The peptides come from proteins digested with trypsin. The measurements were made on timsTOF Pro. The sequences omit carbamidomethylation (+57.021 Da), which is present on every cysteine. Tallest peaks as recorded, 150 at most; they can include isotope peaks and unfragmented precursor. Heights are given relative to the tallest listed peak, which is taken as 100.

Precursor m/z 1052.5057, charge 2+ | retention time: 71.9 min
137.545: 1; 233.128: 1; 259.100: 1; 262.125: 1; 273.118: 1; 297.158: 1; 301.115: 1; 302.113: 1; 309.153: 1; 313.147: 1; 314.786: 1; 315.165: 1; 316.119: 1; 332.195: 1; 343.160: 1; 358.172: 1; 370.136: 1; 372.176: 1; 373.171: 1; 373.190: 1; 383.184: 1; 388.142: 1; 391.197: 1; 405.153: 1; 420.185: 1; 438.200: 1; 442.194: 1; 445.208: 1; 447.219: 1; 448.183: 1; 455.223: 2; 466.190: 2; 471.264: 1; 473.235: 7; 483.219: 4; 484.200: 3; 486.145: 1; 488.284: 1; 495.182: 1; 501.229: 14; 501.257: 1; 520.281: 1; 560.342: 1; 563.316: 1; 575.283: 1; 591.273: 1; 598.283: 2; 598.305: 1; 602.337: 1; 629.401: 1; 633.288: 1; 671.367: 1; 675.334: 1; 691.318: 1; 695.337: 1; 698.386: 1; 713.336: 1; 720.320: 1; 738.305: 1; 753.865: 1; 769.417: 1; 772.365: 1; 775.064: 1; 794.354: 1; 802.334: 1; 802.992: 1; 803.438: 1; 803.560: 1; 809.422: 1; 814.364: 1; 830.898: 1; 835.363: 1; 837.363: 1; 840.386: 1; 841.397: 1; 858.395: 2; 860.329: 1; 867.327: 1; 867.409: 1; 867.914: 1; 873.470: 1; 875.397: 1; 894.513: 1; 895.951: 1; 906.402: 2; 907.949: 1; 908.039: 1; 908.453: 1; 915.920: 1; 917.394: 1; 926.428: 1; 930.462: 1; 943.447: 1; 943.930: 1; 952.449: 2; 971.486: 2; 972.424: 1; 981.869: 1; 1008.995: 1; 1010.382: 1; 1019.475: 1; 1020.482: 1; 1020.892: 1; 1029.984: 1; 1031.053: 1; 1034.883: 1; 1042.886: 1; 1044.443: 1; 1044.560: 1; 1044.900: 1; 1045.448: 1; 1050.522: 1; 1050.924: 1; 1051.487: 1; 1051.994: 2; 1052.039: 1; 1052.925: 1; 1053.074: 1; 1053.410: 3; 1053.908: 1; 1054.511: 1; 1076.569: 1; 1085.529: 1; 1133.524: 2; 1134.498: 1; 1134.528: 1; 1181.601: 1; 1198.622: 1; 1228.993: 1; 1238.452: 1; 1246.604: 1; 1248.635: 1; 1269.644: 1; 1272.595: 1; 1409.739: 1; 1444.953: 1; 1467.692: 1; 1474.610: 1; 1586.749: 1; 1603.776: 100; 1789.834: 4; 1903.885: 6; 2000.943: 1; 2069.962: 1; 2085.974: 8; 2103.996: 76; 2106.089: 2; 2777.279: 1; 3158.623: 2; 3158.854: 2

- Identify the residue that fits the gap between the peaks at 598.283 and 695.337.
  The peaks are 97.054 apart, matching proline (P) with residue mass 97.053.

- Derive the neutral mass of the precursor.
  Applying (m/z − 1.00728) × 2 yields 2102.997 Da.

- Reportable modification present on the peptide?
  Negative.

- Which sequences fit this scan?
  SINGEPPYLNLACEVDGQK - 99%

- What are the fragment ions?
  y14: 1603.78
prec: 2104.00
b5: 501.23
a5: 473.24
y17: 1903.89
y16: 1789.83
b5-H2O: 483.22
b5-NH3: 484.20
y8: 906.40
y10: 1133.52
y17++: 952.45
b9: 971.49
b8: 858.40
b6: 598.28
y7: 835.36
y14-NH3: 1586.75
y11: 1246.60
y4: 447.22
b10: 1085.53
y9: 1019.48
y10 iso1: 1134.53
y6: 675.33
internal PPYL: 471.26
b7: 695.34
internal NGE: 301.12
internal PPYLNL: 698.39
b12: 1269.64
b11: 1198.62
y13++: 753.87
b3: 315.17
y9 iso1: 1020.48
y18++: 1009.00
y3: 332.20
y17-NH3++: 943.93
internal YLN: 391.20
b8-H2O iso1: 841.40
b8-H2O: 840.39
b11-NH3: 1181.60
b3-H2O: 297.16
y17-H2O++: 943.45

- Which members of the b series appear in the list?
  b3, b5, b6, b7, b8, b9, b10, b11 and b12.

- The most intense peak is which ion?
  The signal at m/z 1603.776 is annotated y14: the last 14 residues (PPYLNLACEVDGQK), charge 1+.

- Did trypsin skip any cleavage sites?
  Zero.

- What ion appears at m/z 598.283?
  Identity of m/z 598.283: b6 - the first 6 residues (SINGEP), charge 1+.